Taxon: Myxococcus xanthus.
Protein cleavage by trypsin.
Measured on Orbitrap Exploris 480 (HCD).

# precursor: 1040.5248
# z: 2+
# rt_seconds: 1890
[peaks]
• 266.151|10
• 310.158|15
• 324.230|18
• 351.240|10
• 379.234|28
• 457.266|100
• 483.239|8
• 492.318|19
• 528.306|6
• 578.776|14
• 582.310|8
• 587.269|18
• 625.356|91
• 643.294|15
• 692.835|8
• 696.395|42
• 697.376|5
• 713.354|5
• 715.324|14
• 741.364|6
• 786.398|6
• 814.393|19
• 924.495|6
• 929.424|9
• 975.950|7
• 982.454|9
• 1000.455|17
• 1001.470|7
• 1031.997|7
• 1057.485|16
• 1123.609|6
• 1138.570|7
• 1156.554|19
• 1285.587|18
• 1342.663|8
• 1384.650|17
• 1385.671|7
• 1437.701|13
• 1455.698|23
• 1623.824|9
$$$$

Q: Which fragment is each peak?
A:
- y4, 457.266
- y6, 625.356
- y7, 696.395
- int(PAPI), 379.234
- b12, 1455.698
- b9, 1156.554
- b5, 814.393
- int(PAPIL), 492.318
- int(PIL), 324.230
- b3, 587.269
- b10, 1285.587
- b7, 1000.455
- b11, 1384.650
- b8, 1057.485
- b10++, 643.294
- b4, 715.324
- b9++, 578.776
- b12-H2O, 1437.701
- int(PAP), 266.151
- b6, 929.424
- b7-H2O, 982.454
- int(K[+226.0776]QV), 582.310
- b11++, 692.835
- int(K[+226.0776]Q), 483.239
- precursor-NH3++, 1031.997
- y5, 528.306
- y9, 924.495
- a5, 786.398

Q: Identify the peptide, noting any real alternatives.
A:
#1 TMK[+226.0776]QVDAGVEVAPAPILD	90%